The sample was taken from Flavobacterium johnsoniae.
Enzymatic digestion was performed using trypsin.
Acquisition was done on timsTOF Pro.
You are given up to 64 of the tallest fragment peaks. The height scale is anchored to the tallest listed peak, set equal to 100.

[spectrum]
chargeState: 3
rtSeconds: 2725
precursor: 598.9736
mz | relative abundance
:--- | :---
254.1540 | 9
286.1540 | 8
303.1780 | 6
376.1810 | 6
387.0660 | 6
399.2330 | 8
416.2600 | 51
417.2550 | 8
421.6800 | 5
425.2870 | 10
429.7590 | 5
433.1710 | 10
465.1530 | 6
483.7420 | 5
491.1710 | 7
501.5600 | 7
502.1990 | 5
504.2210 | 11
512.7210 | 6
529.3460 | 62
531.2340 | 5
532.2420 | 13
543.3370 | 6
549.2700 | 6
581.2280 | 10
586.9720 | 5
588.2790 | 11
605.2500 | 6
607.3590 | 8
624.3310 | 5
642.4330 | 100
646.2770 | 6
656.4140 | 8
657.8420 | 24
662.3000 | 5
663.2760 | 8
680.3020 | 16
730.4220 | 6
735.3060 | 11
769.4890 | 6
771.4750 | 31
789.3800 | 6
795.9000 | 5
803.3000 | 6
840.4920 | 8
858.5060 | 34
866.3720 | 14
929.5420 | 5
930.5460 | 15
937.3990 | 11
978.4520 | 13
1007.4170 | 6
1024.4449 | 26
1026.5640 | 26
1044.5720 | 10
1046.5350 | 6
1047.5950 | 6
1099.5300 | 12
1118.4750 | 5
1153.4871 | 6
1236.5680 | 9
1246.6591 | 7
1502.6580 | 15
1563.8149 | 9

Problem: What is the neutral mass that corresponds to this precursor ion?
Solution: 1793.899 Da, where the mass equals 3 times (m/z − 1.00728).

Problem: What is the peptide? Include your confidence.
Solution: YAVTNMADASELILQR (very high)

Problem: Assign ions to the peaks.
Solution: 642.4330 -> y5, 529.3460 -> y4, 416.2600 -> y3, 858.5060 -> y7, 771.4750 -> y6, 1024.4449 -> b10, 1026.5640 -> y9-18, 680.3020 -> b6, 866.3720 -> b8, 532.2420 -> b5-17, 937.3990 -> b9, 1044.5720 -> y9, 663.2760 -> b6-17, 399.2330 -> y3-17, 286.1540 -> y2-17, 840.4920 -> y7-18, 1246.6591 -> y11, 549.2700 -> b5, 303.1780 -> y2, 1007.4170 -> b10-17, 1153.4871 -> b11, 929.5420 -> y8, 662.3000 -> b6-18, 429.7590 -> y7^2